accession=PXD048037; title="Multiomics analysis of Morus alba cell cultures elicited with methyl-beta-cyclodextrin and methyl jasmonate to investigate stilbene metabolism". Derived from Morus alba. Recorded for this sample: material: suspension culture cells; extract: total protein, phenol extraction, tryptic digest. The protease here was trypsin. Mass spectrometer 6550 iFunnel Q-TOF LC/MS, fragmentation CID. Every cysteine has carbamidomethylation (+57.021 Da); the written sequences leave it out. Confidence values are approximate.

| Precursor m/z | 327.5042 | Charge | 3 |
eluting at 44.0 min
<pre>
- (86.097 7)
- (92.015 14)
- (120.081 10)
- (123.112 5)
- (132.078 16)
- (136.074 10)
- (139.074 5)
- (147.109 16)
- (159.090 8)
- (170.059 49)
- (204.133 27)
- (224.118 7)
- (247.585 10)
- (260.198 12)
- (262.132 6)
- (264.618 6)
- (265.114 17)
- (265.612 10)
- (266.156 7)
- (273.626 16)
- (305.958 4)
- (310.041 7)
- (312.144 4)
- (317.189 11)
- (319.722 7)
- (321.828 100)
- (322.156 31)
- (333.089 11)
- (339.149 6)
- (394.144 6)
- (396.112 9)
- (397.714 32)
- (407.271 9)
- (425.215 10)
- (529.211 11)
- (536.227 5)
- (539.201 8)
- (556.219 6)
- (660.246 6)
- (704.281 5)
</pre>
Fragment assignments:
260.198	y2 +LK
407.271	y3 +F
204.133	y3++
397.714	y6++ +HSY
321.828	prec-NH3+++
86.097	immonium L/I
120.081	immonium F
136.074	immonium Y
159.090	immonium W
Ranking: {"WHSYFLK": "80%"}